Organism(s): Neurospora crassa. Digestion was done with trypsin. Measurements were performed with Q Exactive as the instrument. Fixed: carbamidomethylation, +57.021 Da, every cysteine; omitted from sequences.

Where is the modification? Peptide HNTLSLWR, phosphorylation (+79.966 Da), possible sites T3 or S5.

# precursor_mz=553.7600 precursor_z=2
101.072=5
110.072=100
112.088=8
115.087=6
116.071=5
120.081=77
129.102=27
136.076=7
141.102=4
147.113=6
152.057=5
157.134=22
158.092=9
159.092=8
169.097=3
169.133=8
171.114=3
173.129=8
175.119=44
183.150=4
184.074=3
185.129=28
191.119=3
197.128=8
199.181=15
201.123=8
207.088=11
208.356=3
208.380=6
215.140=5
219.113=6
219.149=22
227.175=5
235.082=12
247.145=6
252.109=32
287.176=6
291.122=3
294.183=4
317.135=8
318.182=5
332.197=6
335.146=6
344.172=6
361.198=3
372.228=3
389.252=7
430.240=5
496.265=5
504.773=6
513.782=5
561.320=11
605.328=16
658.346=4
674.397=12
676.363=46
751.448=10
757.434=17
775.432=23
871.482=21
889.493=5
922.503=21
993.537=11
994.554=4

When tested against y4 at 561.320 and y5 at 674.397, the placement at T3 holds and the placement at S5 does not. The peptide is HNT[Phospho]LSLWR; the site is T3.

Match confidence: confident
Peak annotations: y1 = 175.119 | y2 = 361.198 | y4 = 561.320 | y5 = 674.397 | b2 = 252.109 | y1-NH3 = 158.092 | y2-NH3 = 344.172 | y6-H3PO4 = 757.434 | y7-H3PO4 = 871.482 | b2-NH3 = 235.082 | b3-H3PO4 = 335.146 | prec-H3PO4++ = 504.773 | H immonium = 110.072 | R-NH3 immonium = 112.088 | W immonium = 159.092